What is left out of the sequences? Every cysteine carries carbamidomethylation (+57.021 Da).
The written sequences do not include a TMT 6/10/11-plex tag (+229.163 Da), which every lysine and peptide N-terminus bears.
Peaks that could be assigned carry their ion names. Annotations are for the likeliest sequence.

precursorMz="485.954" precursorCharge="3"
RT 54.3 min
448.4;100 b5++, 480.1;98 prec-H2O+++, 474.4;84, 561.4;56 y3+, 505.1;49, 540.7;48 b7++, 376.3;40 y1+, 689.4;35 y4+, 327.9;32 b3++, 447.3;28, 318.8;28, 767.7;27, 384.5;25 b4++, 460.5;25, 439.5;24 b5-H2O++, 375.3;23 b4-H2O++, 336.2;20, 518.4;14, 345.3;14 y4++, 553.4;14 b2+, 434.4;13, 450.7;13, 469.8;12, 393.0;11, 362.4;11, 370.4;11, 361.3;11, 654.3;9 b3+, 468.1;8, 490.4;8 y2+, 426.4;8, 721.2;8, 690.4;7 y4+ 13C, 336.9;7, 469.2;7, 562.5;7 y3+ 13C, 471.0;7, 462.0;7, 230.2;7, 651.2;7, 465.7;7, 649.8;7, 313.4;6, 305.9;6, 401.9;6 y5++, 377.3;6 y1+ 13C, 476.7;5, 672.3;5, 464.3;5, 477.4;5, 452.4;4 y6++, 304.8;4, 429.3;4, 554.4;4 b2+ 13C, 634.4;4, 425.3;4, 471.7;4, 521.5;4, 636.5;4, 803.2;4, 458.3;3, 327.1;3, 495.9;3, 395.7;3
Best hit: WHTLQANK (95%)
Mods: only the fixed ones; Formula: C61[13C]8H108N16[15N]2O16; Calculated monoisotopic mass: 1454.8400 Da; Share of listed intensity explained: 52%; Backbone bonds with an ion: 6 of 7; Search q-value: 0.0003; Source protein: Laminin subunit alpha-1 (LAMA1, P25391); Location: 2977-2984; Order not shown by the fragments: W1-H2

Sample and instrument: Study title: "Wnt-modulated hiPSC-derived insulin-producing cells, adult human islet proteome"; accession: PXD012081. The origin of the sample is Homo sapiens. The sample: run type: fraction series; material: hiPSC-derived pancreatic endocrine cells and adult pancreatic islets (mixed in TMT pool); extract: basic pH reversed-phase peptide fraction. For digestion, trypsin was used. For these measurements the instrument was Orbitrap Fusion and fragmentation was done by CID. The fragment scans are low resolution (about ±0.5 m/z).